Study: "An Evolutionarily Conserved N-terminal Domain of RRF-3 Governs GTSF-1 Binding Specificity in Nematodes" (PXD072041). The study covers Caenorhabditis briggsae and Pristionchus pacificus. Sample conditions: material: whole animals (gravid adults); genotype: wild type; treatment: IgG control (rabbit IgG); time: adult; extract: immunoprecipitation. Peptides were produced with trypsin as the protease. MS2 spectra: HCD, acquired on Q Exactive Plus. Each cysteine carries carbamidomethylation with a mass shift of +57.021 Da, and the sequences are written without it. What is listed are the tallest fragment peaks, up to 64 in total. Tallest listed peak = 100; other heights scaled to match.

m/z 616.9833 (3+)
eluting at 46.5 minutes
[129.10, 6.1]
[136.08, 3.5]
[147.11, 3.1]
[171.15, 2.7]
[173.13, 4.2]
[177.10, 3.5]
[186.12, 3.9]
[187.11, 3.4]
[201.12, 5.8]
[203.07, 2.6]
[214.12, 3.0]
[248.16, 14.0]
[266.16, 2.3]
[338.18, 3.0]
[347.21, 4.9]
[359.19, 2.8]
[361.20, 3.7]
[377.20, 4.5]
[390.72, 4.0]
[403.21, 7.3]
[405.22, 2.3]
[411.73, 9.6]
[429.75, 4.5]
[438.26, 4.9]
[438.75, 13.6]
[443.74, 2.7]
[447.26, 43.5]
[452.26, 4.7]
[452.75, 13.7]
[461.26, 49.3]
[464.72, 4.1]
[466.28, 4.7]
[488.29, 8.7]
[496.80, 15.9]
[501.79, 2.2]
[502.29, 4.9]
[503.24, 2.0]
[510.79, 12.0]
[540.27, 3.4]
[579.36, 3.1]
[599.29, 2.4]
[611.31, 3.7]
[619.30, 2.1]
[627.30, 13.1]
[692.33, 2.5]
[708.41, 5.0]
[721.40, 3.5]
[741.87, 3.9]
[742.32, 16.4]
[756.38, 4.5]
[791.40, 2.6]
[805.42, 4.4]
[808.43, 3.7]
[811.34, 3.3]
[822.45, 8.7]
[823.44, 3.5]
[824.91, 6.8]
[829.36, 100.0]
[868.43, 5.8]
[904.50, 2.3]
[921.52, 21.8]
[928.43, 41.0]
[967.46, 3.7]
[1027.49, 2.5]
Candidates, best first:
1) LSHKIENVVSDSYETK: very high
Modified residues: none
Precursor mass error: +0.8 ppm
Measured neutral mass: 1847.928 Da
Residues the ladder does not order: none
Annotated peaks: 129.10 y1-H2O+, 136.08 Imm-Y, 147.11 y1+, 173.13 a2+, 186.12 internal-NV-CO, 187.11 internal-VS, 201.12 b2+, 203.07 internal-SD, 214.12 internal-NV, 248.16 y2+, 266.16 internal-HK, 338.18 b3+, 359.19 y3-H2O+, 377.20 y3+, 403.21 b7-NH3++, 411.73 b7++, 452.26 b8-H2O++, 452.75 b8-NH3++, 461.26 b8++, 464.72 y8++, 466.28 b4+, 501.79 b9-H2O++, 510.79 b9++, 540.27 y4+, 579.36 b5+, 611.31 parent-NH3+++, 627.30 y5+, 692.33 y12++, 708.41 b6+, 742.32 y6+, 756.38 y13++, 805.42 b7-NH3+, 811.34 y7-H2O+, 822.45 b7+, 824.91 y14++, 829.36 y7+, 868.43 y15++, 921.52 b8+, 928.43 y8+, 1027.49 y9+